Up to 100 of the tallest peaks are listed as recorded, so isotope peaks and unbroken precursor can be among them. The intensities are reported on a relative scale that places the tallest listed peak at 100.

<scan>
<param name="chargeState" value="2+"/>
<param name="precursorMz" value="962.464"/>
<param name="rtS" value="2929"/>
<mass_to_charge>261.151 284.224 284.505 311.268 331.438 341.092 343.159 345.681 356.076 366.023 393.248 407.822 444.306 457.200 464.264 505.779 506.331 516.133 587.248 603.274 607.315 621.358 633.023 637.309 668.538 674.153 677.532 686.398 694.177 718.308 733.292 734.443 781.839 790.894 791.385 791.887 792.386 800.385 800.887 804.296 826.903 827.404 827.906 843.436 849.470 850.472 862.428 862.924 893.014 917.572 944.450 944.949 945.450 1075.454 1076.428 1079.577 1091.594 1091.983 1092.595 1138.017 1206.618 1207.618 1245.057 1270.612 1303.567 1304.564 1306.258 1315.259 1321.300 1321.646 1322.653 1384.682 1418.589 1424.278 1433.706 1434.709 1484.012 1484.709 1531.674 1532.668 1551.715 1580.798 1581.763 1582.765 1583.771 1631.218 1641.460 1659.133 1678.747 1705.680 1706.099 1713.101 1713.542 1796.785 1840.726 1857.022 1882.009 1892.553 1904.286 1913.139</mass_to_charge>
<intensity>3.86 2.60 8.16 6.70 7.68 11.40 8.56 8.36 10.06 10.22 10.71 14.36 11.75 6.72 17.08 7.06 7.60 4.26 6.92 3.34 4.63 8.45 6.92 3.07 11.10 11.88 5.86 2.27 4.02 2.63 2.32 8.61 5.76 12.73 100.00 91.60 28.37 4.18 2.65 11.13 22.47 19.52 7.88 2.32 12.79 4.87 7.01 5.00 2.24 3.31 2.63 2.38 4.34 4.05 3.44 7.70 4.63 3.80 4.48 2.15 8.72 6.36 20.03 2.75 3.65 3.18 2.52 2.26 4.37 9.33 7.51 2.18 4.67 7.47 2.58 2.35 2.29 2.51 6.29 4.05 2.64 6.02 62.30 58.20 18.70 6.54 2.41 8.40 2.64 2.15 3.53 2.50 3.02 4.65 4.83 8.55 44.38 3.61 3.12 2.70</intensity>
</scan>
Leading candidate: AEAAPYN(deam)N(deam)ELDLDIFVK - 0.99
Mods: deamidation on N7 and deamidation on N8; Elemental formula: C87H130N18O31; Theoretical neutral mass: 1922.9149 Da; Explained intensity: 57%; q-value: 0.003; Observed mass: 1922.913 Da
Assignments: b4 at 343.159, y3 at 393.248, y4 at 506.331, b6 at 603.274, y5 at 621.358, b7 at 718.308, y6 at 734.443, y13(2+) at 791.385, y13(2+) isotope at 791.887, y13(2+) 2nd isotope at 792.386, y14(2+) at 826.903, y14(2+) isotope at 827.404, y14(2+) 2nd isotope at 827.906, y7 at 849.470, y7 isotope at 850.472, y15(2+) at 862.428, y15(2+) isotope at 862.924, b10 at 1075.454, y9 at 1091.594, y9 isotope at 1092.595, y10 at 1206.618, y10 isotope at 1207.618, b12 at 1303.567, b12 isotope at 1304.564, y11 at 1321.646, y11 isotope at 1322.653, b13 at 1418.589, y12 at 1484.709, b14 at 1531.674, b14 isotope at 1532.668, y13 at 1581.763, y13 isotope at 1582.765, y13 2nd isotope at 1583.771, b15 at 1678.747

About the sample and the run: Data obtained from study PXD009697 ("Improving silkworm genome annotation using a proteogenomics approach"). Sample organism: Bombyx mori. Proteogenomic reannotation of the silkworm genome using about 9.8 million mass spectra pooled from earlier proteomics analyses of many silkworm tissues (silk glands, gonads, head, brain, endocrine glands, hemolymph, fat body, embryo) of domestic silkworm and posterior silk gland of wild silkworm. Spectra were searched to find new genes, splice variants and corrected gene models. Proteolytic enzyme: trypsin. Instrument: LTQ Orbitrap.